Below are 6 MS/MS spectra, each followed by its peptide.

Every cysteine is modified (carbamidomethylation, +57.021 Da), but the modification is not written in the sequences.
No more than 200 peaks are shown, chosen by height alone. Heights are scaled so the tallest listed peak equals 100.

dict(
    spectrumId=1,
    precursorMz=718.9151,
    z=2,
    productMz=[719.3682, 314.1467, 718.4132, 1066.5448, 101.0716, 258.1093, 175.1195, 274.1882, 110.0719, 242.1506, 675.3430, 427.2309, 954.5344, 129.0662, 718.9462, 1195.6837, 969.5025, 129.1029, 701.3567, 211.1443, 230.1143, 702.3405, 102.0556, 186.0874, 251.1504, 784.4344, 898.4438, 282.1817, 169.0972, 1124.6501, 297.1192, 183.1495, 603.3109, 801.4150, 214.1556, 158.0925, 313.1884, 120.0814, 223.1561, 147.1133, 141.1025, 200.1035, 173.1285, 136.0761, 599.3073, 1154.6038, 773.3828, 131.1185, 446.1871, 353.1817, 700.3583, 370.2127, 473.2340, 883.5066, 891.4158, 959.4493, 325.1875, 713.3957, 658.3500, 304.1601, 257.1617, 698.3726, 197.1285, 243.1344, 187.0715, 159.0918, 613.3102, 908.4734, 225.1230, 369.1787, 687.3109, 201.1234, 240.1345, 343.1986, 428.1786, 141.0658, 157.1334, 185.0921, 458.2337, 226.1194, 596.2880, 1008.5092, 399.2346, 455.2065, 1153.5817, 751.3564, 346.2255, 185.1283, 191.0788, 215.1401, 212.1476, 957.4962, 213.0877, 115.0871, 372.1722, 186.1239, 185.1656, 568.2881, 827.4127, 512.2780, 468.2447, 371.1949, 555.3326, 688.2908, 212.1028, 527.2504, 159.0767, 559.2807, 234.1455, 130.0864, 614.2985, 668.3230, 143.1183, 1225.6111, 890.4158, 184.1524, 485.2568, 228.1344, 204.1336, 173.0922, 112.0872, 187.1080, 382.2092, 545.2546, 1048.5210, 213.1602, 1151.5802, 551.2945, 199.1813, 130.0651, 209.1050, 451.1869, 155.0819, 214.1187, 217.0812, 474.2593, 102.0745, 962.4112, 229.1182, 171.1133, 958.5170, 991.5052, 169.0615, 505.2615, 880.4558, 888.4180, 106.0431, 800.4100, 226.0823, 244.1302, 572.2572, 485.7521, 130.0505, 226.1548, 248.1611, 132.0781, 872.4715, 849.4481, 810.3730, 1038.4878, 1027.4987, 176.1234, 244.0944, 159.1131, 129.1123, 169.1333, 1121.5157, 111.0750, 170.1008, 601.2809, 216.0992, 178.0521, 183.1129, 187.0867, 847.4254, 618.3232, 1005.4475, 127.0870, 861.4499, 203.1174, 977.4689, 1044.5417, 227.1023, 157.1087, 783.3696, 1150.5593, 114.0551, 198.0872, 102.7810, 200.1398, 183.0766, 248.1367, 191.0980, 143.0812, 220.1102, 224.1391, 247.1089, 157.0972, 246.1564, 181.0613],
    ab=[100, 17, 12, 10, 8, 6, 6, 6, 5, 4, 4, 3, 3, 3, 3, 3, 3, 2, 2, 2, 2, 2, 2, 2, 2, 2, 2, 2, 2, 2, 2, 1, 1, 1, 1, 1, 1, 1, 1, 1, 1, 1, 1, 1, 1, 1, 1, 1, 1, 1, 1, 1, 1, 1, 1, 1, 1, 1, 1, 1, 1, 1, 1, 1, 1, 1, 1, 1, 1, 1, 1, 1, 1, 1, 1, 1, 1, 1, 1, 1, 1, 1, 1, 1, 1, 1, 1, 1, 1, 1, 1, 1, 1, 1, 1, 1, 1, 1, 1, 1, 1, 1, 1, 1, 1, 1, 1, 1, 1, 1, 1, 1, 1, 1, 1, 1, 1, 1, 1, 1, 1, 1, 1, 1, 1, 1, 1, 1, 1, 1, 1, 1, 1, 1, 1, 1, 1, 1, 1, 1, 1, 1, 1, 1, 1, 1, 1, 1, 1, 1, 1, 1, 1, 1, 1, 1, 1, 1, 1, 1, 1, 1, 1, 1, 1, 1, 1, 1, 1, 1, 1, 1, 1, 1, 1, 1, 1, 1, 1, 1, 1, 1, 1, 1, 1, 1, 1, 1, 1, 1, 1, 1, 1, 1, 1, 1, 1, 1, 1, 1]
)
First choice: IQAGIAVAASHALSK (confident, 99%)
Molecular formula: C63H109N19O19
Fragment annotation:
mz,ion
101.0716,immonium Q
110.0719,immonium H
242.1506,b2
954.5344,y10
1195.6837,y13
129.1029,y1-H2O
784.4344,y8
1124.6501,y12
214.1556,a2
313.1884,b3
147.1133,y1
353.1817,b4-NH3
370.2127,b4
883.5066,y9
713.3957,y7
225.1230,b2-NH3
555.3326,y5
234.1455,y2
130.0864,y1-NH3
102.0745,immonium Q iso1
111.0750,immonium H iso1
224.1391,b2-H2O

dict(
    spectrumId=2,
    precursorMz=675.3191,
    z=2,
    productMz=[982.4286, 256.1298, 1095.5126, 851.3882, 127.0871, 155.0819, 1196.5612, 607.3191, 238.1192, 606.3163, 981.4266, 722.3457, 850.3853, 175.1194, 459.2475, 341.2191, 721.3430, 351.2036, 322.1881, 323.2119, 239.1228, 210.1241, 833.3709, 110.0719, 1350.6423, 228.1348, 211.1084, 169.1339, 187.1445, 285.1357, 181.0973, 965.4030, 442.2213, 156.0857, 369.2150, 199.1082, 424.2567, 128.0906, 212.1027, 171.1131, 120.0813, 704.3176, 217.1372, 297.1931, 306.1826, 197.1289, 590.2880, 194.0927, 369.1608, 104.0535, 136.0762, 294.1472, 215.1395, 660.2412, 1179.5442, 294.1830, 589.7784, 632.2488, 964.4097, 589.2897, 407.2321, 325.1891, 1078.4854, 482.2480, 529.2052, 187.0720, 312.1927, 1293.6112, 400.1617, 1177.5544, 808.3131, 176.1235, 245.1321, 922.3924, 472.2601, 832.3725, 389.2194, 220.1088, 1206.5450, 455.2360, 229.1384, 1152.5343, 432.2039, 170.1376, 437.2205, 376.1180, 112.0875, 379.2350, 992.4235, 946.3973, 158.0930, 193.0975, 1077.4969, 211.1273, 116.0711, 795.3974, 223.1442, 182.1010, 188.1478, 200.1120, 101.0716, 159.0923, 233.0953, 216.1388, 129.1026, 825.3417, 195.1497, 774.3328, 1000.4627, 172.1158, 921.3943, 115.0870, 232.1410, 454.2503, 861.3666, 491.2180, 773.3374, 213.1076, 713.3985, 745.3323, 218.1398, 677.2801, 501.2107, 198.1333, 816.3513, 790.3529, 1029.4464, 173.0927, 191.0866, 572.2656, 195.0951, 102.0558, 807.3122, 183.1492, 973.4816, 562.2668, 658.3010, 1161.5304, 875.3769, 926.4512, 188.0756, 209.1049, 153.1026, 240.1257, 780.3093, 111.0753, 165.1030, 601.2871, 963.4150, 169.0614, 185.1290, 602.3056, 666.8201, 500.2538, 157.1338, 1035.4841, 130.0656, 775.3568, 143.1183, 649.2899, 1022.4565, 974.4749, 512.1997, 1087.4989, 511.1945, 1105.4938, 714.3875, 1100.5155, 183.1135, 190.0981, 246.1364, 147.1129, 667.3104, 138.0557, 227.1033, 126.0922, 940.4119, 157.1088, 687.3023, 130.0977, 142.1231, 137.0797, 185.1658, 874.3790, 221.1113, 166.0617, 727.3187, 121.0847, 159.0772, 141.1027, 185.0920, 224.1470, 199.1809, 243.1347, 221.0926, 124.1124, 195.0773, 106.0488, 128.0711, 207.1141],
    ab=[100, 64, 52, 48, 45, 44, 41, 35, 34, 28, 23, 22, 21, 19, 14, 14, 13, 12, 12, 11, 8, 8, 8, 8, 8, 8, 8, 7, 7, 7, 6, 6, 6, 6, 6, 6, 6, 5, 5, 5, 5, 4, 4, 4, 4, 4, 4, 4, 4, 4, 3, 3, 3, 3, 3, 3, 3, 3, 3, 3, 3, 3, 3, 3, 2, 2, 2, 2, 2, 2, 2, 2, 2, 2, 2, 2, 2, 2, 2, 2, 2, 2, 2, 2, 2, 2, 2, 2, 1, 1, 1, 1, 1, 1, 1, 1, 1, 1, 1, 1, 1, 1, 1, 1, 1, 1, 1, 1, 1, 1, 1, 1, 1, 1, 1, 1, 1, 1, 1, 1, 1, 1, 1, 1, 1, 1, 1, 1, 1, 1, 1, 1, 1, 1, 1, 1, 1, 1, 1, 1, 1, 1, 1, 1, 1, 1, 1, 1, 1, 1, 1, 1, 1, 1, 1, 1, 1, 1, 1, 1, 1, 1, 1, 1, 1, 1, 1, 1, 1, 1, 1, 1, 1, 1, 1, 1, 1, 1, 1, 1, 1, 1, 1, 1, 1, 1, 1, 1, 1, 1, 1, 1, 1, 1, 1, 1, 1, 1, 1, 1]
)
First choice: GPTLMEDFHFR (confident, 99%)
Molecular formula: C61H88N16O17S
Fragment annotation:
mz,ion
256.1298,b3
127.0871,a2
155.0819,b2
238.1192,b3-H2O
606.3163,y4
981.4266,y7
850.3853,y6
175.1194,y1
459.2475,y3
341.2191,a4
721.3430,y5
351.2036,b4-H2O
322.1881,y2
239.1228,b3-H2O iso1
110.0719,immonium H
228.1348,a3
187.1445,int. TL-CO
285.1357,int. FH
181.0973,int. PT-H2O
442.2213,y3-NH3
156.0857,b2 iso1
369.2150,b4
199.1082,int. PT
128.0906,a2 iso1
171.1131,int. PT-CO
120.0813,immonium F
704.3176,y5-NH3
217.1372,int. LM-CO
197.1289,int. TL-H2O
104.0535,immonium M
215.1395,int. TL
294.1830,int. PTL-H2O
964.4097,y7-NH3
589.2897,y4-NH3
482.2480,b5-H2O
529.2052,int. EDFH
312.1927,int. PTL
400.1617,int. DFH
1177.5544,y9-H2O
176.1235,y1 iso1
245.1321,int. LM
472.2601,a5
832.3725,y6-H2O
229.1384,a3 iso1
432.2039,int. FHF
376.1180,int. MED
112.0875,immonium R-NH3
158.0930,y1-NH3
182.1010,int. PT-H2O iso1
188.1478,int. TL-CO iso1
200.1120,int. PT iso1
172.1158,int. PT-CO iso1
491.2180,y7^2
218.1398,int. LM-CO iso1
198.1333,int. TL-H2O iso1
102.0558,immonium E
240.1257,b3-H2O iso2
111.0753,immonium H iso1
963.4150,y7-H2O
500.2538,b5
246.1364,int. LM iso1
157.1088,y1-H2O
687.3023,int. PTLMED
121.0847,immonium F iso1

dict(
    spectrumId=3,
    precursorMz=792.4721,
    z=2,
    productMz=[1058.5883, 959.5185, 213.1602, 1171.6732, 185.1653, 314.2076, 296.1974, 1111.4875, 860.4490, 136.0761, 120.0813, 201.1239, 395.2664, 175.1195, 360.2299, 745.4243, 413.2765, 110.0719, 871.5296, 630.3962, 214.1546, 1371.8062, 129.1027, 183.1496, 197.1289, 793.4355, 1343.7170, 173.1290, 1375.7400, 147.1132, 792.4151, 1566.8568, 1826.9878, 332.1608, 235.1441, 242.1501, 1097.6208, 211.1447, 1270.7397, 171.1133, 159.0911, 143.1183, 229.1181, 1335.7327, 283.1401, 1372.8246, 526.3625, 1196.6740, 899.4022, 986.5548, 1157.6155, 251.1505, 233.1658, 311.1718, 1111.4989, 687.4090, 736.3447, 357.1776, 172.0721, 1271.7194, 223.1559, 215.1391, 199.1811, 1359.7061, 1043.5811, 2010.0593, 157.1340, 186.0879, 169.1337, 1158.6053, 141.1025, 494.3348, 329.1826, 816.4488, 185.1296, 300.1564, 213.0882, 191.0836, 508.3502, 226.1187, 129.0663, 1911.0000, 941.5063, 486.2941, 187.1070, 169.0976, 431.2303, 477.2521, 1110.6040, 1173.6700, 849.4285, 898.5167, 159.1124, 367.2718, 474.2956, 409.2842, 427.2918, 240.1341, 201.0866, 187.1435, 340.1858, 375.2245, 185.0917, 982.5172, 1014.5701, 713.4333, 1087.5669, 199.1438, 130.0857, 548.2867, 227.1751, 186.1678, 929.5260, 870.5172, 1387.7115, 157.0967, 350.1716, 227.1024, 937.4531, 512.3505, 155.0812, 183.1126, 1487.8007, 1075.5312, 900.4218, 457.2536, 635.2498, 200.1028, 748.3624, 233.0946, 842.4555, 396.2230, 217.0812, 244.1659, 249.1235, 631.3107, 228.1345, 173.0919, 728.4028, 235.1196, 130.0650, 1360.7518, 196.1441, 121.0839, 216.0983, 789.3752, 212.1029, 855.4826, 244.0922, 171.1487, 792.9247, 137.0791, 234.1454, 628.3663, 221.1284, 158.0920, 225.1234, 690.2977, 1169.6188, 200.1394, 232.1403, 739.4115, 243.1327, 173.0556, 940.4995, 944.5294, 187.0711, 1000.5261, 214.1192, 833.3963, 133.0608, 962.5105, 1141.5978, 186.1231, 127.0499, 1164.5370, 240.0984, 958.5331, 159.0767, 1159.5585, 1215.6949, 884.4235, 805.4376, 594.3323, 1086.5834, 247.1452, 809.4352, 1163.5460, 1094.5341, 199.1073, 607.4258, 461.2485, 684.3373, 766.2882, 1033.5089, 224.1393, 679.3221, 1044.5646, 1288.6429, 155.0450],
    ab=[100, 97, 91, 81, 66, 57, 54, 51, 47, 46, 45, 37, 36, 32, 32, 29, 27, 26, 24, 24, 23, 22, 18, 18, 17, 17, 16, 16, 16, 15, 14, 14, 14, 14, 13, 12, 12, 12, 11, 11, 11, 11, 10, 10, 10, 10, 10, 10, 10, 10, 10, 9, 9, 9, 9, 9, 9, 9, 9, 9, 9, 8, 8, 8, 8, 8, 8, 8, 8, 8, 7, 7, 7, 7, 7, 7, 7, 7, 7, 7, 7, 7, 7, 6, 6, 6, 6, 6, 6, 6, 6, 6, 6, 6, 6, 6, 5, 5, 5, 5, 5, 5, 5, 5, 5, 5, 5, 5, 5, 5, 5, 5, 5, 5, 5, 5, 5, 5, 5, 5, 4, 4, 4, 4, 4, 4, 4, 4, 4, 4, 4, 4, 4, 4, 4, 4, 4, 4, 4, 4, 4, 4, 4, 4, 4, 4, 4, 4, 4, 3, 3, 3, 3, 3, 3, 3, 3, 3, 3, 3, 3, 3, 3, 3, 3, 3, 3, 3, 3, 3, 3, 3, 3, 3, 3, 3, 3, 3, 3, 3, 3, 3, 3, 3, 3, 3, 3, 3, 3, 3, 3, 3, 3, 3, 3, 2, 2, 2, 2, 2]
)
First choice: VITVLVVDDQTLLR (confident, 99%)
Molecular formula: C71H126N18O22
Fragment annotation:
mz,ion
1058.5883,y9
959.5185,y8
213.1602,b2
1171.6732,y10
185.1653,a2
314.2076,b3
296.1974,b3-H2O
860.4490,y7
201.1239,int. TV
395.2664,b4-H2O
175.1195,y1
745.4243,y6
413.2765,b4
630.3962,y5
197.1289,int. IT-H2O
173.1290,int. TV-CO
1270.7397,y11
526.3625,b5
215.1391,int. IT
199.1811,int. LL-CO
508.3502,b5-H2O
941.5063,y8-H2O
427.2918,int. ITVL
187.1435,int. IT-CO
199.1438,int. VV
227.1751,int. LL
186.1678,a2 iso1
183.1126,int. TV-H2O
728.4028,y6-NH3
216.0983,int. DQ-CO
244.0922,int. DQ
171.1487,int. VV-CO
158.0920,y1-NH3
607.4258,b6-H2O

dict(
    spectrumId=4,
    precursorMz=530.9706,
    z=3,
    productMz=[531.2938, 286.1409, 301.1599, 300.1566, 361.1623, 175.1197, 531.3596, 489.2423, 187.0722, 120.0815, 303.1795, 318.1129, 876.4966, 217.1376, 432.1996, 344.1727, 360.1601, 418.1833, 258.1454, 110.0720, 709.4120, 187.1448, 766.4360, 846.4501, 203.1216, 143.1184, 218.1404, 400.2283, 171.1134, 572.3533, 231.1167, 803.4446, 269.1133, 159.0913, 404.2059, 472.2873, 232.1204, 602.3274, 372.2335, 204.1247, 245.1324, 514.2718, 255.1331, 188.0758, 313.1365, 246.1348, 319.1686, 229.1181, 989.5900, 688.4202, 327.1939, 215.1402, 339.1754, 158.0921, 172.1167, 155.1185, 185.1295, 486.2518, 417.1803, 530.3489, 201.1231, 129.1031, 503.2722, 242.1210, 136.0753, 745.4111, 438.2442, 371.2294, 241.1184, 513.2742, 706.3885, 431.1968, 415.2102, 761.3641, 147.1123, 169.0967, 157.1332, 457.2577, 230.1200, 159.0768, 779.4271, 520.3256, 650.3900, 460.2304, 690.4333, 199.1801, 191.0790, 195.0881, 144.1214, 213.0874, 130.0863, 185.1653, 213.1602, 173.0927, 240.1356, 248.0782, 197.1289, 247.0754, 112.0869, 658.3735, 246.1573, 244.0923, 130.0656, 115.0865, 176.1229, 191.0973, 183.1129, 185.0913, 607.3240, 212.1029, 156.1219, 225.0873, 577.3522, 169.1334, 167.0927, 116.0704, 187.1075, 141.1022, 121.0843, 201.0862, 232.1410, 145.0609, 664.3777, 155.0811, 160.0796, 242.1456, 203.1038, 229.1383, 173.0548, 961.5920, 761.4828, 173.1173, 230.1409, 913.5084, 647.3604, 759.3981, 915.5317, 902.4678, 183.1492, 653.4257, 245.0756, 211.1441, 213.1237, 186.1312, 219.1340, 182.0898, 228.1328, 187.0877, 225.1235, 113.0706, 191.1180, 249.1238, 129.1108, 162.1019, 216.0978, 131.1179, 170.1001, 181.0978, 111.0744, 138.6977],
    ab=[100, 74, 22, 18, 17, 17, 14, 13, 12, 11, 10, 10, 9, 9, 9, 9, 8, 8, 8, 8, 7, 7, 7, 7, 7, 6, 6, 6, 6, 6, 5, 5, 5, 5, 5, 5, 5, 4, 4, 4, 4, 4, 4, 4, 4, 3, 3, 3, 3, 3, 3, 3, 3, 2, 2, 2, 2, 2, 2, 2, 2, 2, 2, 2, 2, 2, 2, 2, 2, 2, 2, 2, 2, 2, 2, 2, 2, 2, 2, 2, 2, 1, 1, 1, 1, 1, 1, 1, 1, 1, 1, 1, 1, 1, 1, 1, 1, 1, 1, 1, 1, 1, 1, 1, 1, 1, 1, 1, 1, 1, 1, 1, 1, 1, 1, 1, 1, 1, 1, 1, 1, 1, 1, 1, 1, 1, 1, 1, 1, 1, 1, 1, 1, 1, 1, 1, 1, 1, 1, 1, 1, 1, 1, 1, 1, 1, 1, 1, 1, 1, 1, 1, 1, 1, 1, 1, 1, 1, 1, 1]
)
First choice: AVVLHGIADLLADGAR (confident, 99%)
Molecular formula: C70H119N21O21
Fragment annotation:
mz,ion
175.1197,y1
489.2423,y5
303.1795,y3
876.4966,b9
110.0720,immonium H
143.1184,a2
171.1134,b2
602.3274,y6
372.2335,b8-H2O^2
989.5900,b10
158.0921,y1-NH3
520.3256,b5
690.4333,b7
144.1214,a2 iso1
112.0869,immonium R-NH3
246.1573,y2
176.1229,y1 iso1
577.3522,b6
664.3777,b14-H2O^2
961.5920,a10
111.0744,immonium H iso1

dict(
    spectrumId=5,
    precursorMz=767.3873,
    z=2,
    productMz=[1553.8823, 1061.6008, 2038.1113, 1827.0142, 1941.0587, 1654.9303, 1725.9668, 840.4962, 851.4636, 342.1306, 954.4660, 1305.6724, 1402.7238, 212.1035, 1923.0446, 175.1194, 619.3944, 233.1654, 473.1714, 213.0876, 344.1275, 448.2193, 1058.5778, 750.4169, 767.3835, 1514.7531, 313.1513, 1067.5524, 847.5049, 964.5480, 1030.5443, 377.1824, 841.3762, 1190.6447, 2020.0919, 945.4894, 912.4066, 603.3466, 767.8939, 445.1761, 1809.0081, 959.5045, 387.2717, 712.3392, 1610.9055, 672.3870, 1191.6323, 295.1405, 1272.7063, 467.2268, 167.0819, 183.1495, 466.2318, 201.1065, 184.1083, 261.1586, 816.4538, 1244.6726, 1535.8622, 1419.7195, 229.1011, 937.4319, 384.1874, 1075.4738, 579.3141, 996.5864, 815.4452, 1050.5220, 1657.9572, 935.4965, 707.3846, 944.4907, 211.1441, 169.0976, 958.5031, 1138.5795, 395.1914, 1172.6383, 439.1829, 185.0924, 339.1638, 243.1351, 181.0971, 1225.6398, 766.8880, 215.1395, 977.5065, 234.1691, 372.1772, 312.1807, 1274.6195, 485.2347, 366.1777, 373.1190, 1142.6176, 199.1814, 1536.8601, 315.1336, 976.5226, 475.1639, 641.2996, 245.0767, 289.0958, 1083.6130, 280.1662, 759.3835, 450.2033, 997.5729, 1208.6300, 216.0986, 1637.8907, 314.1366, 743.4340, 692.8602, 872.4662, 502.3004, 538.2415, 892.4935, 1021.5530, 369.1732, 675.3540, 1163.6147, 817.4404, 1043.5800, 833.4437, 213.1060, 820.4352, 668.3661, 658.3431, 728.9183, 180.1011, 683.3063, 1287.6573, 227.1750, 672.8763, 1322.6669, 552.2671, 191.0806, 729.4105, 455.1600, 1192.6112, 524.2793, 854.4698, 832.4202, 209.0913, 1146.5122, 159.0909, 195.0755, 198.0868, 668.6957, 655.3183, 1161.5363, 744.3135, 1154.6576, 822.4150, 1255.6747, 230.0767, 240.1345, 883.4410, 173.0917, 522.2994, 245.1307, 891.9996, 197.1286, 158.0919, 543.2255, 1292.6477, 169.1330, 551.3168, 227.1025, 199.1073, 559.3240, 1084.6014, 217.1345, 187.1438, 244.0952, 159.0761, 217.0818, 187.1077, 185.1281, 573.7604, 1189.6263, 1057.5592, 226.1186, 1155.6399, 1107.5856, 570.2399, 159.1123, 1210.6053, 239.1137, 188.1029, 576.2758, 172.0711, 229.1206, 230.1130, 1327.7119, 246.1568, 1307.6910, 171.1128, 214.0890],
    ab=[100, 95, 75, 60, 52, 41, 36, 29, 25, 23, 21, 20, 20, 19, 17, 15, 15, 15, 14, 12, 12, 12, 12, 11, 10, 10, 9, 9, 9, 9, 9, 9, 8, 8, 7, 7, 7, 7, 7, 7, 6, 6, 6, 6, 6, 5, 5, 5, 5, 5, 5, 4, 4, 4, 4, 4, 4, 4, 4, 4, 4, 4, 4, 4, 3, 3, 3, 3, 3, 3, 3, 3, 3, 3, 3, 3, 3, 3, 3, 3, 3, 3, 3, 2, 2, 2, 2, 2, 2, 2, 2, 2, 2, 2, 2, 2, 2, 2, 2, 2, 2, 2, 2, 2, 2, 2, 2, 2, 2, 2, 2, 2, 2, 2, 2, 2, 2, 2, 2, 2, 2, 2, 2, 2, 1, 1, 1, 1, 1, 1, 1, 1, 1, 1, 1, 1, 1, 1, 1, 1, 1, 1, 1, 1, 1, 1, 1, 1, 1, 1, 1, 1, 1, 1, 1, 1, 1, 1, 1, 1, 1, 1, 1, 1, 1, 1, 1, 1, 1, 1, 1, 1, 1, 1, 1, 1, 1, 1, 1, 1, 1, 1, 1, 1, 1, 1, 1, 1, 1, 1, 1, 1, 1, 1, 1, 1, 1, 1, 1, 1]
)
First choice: MPDEPITFTDLVR (confident, 99%)
Molecular formula: C68H108N16O22S
Fragment annotation:
mz,ion
1061.6008,y9
851.4636,y7
342.1306,int. PDE
1305.6724,y11
1402.7238,y12
175.1194,y1
473.1714,b4
344.1275,b3
750.4169,y6
767.3835,p^2
964.5480,y8
1190.6447,y10
603.3466,y5
445.1761,a4
387.2717,y3
201.1065,a2
229.1011,b2
1172.6383,y10-H2O
439.1829,int. PDEP
692.8602,y12-H2O^2
502.3004,y4
683.3063,b6
1287.6573,y11-H2O
552.2671,int. PDEPI
455.1600,b4-H2O
522.2994,y9-H2O^2
158.0919,y1-NH3

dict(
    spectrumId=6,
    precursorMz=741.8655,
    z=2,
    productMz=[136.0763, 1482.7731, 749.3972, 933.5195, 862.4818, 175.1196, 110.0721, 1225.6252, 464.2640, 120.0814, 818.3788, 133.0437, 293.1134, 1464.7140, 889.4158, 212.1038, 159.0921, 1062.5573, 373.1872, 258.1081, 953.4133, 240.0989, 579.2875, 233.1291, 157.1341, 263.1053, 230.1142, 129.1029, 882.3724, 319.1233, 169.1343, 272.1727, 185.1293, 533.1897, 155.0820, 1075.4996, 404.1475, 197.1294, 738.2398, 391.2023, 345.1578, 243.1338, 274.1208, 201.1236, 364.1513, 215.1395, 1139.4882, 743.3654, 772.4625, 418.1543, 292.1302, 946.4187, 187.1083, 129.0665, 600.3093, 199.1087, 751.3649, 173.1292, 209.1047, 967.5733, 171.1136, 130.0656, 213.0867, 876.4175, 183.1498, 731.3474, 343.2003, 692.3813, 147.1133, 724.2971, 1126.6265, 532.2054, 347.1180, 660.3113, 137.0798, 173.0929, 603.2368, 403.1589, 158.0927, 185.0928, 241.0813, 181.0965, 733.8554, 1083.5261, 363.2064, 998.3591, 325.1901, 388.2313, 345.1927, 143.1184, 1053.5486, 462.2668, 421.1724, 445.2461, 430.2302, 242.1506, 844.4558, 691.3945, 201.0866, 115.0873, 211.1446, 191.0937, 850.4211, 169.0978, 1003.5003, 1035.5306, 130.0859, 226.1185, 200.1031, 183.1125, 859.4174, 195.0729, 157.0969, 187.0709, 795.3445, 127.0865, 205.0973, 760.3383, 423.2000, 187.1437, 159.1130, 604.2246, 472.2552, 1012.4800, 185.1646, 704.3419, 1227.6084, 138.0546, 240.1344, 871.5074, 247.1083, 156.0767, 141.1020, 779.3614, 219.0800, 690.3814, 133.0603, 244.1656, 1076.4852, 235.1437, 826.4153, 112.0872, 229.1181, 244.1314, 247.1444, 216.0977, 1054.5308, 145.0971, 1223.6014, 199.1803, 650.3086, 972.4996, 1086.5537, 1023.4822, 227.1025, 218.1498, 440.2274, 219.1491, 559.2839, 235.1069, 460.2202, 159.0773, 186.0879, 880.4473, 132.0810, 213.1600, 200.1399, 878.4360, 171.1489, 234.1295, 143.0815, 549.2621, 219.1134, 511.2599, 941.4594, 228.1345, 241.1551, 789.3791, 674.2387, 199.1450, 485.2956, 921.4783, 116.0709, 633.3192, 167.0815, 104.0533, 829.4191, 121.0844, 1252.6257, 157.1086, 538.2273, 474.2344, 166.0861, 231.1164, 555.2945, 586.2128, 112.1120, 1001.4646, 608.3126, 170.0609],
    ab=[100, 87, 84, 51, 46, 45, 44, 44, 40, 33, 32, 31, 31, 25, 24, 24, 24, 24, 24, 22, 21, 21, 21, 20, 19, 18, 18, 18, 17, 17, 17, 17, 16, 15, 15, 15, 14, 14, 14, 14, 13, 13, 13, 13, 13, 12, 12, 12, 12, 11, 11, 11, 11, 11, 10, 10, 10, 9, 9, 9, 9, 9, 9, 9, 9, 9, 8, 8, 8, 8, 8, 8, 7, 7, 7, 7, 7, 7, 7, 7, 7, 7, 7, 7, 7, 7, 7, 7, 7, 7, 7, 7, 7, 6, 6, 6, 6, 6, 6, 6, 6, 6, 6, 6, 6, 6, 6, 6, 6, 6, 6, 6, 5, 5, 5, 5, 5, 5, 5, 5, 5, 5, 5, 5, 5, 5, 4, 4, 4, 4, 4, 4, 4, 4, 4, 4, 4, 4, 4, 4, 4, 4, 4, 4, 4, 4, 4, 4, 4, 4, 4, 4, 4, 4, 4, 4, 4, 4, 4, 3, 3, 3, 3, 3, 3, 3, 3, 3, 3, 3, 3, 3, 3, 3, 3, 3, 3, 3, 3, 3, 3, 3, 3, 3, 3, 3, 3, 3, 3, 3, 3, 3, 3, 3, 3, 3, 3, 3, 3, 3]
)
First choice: QEYEALGIDFAAR (confident, 99%)
Molecular formula: C66H99N17O22
Fragment annotation:
mz,ion
136.0763,immonium Y
749.3972,y7
933.5195,y9
862.4818,y8
175.1196,y1
1225.6252,y11
464.2640,y4
120.0814,immonium F
1062.5573,y10
258.1081,b2
240.0989,b2-H2O
579.2875,y5
230.1142,a2
533.1897,b4-NH3
404.1475,b3-NH3
364.1513,int. YEA
692.3813,y6
532.2054,b4-H2O
137.0798,immonium Y iso1
403.1589,b3-H2O
158.0927,y1-NH3
241.0813,b2-NH3
421.1724,b3
242.1506,int. ALG
604.2246,b5-NH3
112.0872,immonium R-NH3
121.0844,immonium F iso1
157.1086,y1-H2O
231.1164,a2 iso1
1001.4646,b9-H2O

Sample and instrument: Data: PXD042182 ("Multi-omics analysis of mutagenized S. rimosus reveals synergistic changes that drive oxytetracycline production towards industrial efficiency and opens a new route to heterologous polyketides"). The specimen is from Streptomyces rimosus subsp. rimosus. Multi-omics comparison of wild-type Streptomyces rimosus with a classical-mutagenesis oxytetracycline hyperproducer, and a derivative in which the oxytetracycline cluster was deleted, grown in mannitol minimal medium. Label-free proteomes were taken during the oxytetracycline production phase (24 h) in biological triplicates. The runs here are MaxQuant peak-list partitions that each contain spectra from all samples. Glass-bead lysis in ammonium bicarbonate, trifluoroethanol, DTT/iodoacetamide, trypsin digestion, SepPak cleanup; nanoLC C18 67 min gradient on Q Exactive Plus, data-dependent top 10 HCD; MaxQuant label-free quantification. Digest: trypsin. Fragment peaks have been charge-reduced to 1+ wherever their charge could be determined.